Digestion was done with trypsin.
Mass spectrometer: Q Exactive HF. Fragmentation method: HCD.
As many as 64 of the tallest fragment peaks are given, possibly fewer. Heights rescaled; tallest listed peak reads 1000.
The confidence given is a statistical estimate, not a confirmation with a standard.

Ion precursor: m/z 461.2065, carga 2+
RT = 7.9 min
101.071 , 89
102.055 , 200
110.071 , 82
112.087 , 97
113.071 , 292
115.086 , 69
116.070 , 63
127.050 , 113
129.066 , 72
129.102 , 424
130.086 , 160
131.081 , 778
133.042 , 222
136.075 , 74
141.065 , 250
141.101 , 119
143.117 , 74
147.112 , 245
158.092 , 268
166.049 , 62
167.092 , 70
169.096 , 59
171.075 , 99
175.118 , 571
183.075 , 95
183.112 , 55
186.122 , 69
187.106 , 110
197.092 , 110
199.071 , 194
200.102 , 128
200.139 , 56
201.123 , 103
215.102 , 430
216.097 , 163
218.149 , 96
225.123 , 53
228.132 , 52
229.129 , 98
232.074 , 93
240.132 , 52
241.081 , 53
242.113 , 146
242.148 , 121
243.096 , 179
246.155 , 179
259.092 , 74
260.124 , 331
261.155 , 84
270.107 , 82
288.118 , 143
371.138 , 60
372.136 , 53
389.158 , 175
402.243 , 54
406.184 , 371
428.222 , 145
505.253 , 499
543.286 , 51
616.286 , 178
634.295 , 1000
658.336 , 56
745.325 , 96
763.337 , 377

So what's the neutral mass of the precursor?
It comes to 920.398 Da, via (m/z − 1.00728) × 2.

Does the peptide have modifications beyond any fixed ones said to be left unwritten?
Yes: carbamidomethylation on the N-terminus and carbamidomethylation on C5.

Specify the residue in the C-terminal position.
R = arginine.

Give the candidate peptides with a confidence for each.
[Carbamidomethyl]-TEEVC[Carbamidomethyl]AR (highly likely)

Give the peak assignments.
175.118 y1 +R; 246.155 y2 +A; 406.184 y3 +C[Carbamidomethyl]; 505.253 y4 +V; 634.295 y5 +E; 763.337 y6 +E; 288.118 b2 +[Carbamidomethyl]-TE; 158.092 y1-NH3; 229.129 y2-NH3; 389.158 y3-NH3; 616.286 y5-H2O; 745.325 y6-H2O; 270.107 b2-H2O; 131.081 a1; 260.124 a2; 232.074 internal C[Carbamidomethyl]A; 241.081 internal EE-H2O; 259.092 internal EE; 102.055 imm(E); 112.087 imm(R-NH3); 133.042 imm(C(cam))

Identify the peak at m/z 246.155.
Assignment for m/z 246.155: y2, i.e. the last 2 residues (AR), charge 1+.

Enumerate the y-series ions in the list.
y1, y2, y3, y4, y5 and y6.